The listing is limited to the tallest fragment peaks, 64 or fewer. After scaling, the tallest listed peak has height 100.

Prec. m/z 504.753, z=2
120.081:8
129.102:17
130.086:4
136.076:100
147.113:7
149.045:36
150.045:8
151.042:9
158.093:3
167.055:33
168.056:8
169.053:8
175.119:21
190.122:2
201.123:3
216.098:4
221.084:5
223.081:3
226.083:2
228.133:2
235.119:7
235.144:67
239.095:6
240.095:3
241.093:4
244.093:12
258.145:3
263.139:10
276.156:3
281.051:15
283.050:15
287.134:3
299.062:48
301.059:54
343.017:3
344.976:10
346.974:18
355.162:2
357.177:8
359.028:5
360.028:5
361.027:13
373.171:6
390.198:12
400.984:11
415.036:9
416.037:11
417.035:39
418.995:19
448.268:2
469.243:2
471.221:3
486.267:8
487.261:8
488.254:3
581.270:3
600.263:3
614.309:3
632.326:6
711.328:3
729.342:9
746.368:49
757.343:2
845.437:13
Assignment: YVNELNEK
Confidence: 99%
Molecular formula: C44H69N11O16; Calculated mass: 1007.4924 Da; Bond coverage: 6 of 7; From protein: B30.2/SPRY domain-containing protein (si:ch211-14a17.10, A0A8P4GA14); Organism: Dicentrarchus labrax
Peak assignments: y1-18 at 129.102 | y1-17 at 130.086 | Imm-Y at 136.076 | y1 at 147.113 | a2 at 235.144 | y2-18 at 258.145 | b2 at 263.139 | y2 at 276.156 | int. NEL at 357.177 | y3-17 at 373.171 | y3 at 390.198 | int. NELN at 471.221 | y5-18 at 614.309 | y5 at 632.326 | y6-17 at 729.342 | y6 at 746.368 | y7 at 845.437

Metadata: Taxonomy: Dicentrarchus labrax. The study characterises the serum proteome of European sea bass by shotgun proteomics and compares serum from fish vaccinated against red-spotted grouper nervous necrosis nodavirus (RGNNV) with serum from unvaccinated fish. Sample conditions: material: blood serum. The proteins were cleaved with trypsin. Acquisition instrument: Orbitrap Exploris 480.